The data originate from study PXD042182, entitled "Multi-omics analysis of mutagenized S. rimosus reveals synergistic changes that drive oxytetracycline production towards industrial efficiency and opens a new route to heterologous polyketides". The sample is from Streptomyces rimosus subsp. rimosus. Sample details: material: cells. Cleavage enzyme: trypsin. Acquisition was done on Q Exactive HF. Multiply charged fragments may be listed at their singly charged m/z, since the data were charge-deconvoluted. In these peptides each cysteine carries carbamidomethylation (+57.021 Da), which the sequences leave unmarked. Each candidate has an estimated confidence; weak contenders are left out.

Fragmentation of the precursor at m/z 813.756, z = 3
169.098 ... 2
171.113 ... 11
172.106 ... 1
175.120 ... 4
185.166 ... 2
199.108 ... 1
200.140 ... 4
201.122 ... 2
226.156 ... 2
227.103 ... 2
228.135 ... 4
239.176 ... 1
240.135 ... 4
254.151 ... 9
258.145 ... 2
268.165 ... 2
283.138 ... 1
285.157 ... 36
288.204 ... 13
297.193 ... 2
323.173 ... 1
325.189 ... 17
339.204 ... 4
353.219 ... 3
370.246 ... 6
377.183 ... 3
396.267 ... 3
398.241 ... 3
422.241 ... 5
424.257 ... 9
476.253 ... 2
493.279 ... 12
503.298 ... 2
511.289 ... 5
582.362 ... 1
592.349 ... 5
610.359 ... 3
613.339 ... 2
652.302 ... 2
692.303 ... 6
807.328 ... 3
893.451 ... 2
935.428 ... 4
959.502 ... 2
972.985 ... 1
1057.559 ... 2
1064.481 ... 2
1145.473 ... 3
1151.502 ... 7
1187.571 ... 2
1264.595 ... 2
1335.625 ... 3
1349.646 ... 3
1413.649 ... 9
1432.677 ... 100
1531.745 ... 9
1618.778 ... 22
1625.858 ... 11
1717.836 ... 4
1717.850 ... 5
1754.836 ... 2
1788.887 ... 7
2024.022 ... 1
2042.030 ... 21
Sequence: GLNLPGVAVSVPALSEKDCEDLR
Reliability: confident
Alternative assignments: none
Monoisotopic mass: 2438.2475 Da
Share of listed intensity explained: 76%
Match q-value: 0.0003
Organism: Streptomyces rimosus
Stretches of unproven order: G1-L2, G6-V7, S15-E16, C19-D21
Identified fragments:
int PA: 169.098
b2: 171.113
y1: 175.120
int LN-CO: 200.140
int LS: 201.122
int LN: 228.135
int EK-H2O: 240.135
int PGV: 254.151
int EK: 258.145
int LPG: 268.165
b3: 285.157
y2: 288.204
int NLP: 325.189
a4: 370.246
b4: 398.241
int PGVAV: 424.257
int PGVAVS: 511.289
y5: 692.303
y6: 807.328
y7: 935.428
y18 2+: 972.985
y9: 1151.502
y10: 1264.595
y11: 1335.625
y12: 1432.677
y13: 1531.745
y14: 1618.778
y15: 1717.836
y16: 1788.887
y19-H2O: 2024.022
y19: 2042.030